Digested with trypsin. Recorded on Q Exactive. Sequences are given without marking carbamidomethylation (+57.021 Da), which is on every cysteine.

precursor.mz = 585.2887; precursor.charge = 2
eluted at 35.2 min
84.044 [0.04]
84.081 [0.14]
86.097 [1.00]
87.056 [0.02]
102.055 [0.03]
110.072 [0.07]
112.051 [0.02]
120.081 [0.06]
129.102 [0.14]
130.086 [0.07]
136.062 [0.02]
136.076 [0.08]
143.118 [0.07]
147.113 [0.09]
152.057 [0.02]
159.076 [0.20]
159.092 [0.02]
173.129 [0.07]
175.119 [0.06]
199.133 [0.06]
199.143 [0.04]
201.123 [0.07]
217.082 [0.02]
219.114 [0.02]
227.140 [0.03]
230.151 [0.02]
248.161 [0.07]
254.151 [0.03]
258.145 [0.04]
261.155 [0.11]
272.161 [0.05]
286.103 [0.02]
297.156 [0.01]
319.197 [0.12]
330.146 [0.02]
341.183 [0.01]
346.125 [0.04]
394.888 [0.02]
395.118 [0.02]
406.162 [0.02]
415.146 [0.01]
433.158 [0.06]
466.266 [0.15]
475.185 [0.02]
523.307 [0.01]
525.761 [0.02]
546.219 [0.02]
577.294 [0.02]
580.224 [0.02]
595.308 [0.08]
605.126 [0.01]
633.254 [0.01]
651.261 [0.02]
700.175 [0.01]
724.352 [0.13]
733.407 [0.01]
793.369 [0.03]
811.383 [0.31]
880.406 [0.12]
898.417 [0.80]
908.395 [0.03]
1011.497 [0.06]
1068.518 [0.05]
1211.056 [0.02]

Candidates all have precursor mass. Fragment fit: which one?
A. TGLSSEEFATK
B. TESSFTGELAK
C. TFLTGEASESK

Which one? A, TGLSSEEFATK. b and y ions with a match: 12 for A, 2 for B and 2 for C.

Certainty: almost certain, 99%
Identified fragments:
86.097	immonium L/I
898.417	y8
811.383	y7
159.076	b2
466.266	y4
129.102	y1-H2O
84.081	immonium K-NH3
724.352	y6
880.406	y8-H2O
319.197	y3
147.113	y1
595.308	y5
248.161	y2
173.129	internal LS-CO
130.086	y1-NH3
201.123	internal LS
120.081	immonium F
433.158	internal SSEE
1011.497	y9
1068.518	y10
272.161	b3
346.125	internal SEE
84.044	immonium E-H2O
258.145	internal GLS
254.151	b3-H2O
102.055	immonium E
793.369	y7-H2O
230.151	y2-H2O
525.761	y10-H2O(2+)
217.082	internal SE
219.114	internal FA
577.294	y5-H2O
406.162	internal EEF
341.183	b4-H2O